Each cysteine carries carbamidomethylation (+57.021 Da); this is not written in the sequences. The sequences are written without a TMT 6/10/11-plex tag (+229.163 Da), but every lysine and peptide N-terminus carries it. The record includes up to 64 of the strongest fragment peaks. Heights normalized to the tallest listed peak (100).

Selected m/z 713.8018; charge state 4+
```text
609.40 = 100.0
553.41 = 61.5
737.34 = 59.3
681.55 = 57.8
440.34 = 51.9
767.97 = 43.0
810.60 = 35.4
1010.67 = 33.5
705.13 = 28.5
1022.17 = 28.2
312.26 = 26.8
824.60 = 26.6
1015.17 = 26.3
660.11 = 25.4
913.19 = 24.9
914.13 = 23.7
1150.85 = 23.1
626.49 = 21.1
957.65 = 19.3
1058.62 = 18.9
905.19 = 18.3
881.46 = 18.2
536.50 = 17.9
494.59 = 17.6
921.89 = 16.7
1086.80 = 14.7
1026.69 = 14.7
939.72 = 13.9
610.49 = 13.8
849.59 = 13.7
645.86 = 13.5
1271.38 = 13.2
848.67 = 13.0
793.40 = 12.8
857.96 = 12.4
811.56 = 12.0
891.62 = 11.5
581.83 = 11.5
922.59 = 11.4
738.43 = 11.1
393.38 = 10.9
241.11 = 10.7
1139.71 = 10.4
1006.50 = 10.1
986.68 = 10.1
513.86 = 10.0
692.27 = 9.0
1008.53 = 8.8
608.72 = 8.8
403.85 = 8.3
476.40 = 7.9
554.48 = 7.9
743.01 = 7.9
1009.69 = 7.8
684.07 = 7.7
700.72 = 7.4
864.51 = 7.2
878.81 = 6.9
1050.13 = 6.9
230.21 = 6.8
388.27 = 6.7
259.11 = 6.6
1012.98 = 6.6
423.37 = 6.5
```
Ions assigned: y2 at 312.26; y3 at 440.34; y4 at 553.41; y5 at 681.55; y6 at 810.60; y7 at 939.72; y8 at 1026.69; y8++ at 513.86; y10++ at 660.11; y14++ at 921.89; y15++ at 986.68; y16++ at 1015.17; y17++ at 1058.62; b1 at 393.38; b3 at 609.40; b4 at 737.34; b5 at 824.60; b6 at 881.46; b7 at 1010.67; b8 at 1139.71; b11++ at 767.97; b12++ at 849.59; b14++ at 957.65; b15++ at 1022.17; b16++ at 1086.80; b17++ at 1150.85; b19++ at 1271.38; y3-NH3 at 423.37; y6-NH3 at 793.40; y8-H2O at 1008.53; b2-H2O at 476.40; b6-NH3 at 864.51; b13-H2O++ at 905.19; b15-H2O++ at 1012.98; y4 M+1 at 554.48; b3 M+1 at 610.49; b4 M+1 at 738.43; y6 M+1 at 811.56
Best candidate: YTDQSGEEEEDYESEEQLQHR plus a sodium ion in place of a proton (+21.982 Da), site not determined
Probability: 0.90
Species: Mus musculus
Neutral mass: 2851.178 Da

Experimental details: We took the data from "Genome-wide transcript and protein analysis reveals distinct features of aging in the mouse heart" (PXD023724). The origin of the sample is Mus musculus. Peptides were generated by digestion with trypsin. Mass spectrometer Orbitrap Fusion, fragmentation CID. Expect fragment mass errors of up to 0.5 m/z.